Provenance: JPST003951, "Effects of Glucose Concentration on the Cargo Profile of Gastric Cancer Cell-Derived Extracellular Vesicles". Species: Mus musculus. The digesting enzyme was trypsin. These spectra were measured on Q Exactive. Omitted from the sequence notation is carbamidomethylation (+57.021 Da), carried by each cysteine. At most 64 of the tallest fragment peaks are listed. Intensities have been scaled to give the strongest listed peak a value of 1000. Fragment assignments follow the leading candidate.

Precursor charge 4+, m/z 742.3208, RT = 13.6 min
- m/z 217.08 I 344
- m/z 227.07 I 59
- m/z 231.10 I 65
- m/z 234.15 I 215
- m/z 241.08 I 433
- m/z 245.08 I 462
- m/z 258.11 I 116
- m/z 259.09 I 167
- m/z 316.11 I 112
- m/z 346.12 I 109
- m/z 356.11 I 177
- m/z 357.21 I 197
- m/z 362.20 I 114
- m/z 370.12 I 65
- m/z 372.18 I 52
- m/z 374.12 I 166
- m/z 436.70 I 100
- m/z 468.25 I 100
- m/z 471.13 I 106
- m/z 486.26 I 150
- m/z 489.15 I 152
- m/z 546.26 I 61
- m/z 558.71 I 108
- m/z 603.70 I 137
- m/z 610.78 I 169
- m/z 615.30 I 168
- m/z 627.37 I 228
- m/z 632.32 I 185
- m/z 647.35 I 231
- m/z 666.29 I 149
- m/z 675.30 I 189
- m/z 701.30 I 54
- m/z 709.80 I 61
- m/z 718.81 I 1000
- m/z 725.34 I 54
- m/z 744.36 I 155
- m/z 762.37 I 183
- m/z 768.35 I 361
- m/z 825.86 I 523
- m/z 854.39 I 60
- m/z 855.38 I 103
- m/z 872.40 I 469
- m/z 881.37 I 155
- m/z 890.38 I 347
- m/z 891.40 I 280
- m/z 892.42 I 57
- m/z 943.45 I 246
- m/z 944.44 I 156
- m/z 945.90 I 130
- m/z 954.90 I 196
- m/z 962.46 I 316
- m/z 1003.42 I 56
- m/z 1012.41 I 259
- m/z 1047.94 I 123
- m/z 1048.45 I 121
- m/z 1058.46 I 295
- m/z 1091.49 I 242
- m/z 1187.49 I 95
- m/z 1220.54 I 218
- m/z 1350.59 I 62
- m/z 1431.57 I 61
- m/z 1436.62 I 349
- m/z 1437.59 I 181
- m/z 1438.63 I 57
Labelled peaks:
234.15 y2+
362.20 y4+
647.35 y6+
762.37 y7+
891.40 y8+
962.46 y9+
1091.49 y10+
546.26 y10++
1220.54 y11+
610.78 y11++
675.30 y12++
1436.62 y13+
718.81 y13++
768.35 y14++
825.86 y15++
890.38 y16++
954.90 y17++
1012.41 y18++
1047.94 y19++
357.21 b3+
486.26 b4+
615.30 b5+
372.18 b6++
872.40 b7+
436.70 b7++
943.45 b8+
1058.46 b9+
1187.49 b10+
1431.57 b12+
744.36 y7-H2O+
944.44 y9-H2O+
666.29 y12-H2O++
709.80 y13-H2O++
881.37 y16-H2O++
945.90 y17-H2O++
1003.42 y18-H2O++
468.25 b4-H2O+
725.34 b6-H2O+
854.39 b7-H2O+
855.38 b7-NH3+
217.08 internal SE
227.07 internal DE-H2O
231.10 internal EE-CO
241.08 internal EE-H2O
245.08 internal DE
258.11 internal EQ
259.09 internal EE
316.11 internal EAD
346.12 internal SEE
356.11 internal DEE-H2O
374.12 internal DEE
489.15 internal DEED
Candidate: KVEEEQEADEEDVSEEEAEDREGASK
Est. probability: 99%
Formula: C117H184N32O58 | Calculated monoisotopic mass: 2965.2432 Da | Matched intensity: 89% | Bond coverage: 20 of 25 | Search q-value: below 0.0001 | Taxon: Mus musculus | Measured neutral mass: 2965.254 Da | Residues the ladder does not order: K1-E3, R21-E22, G23-A24, S25-K26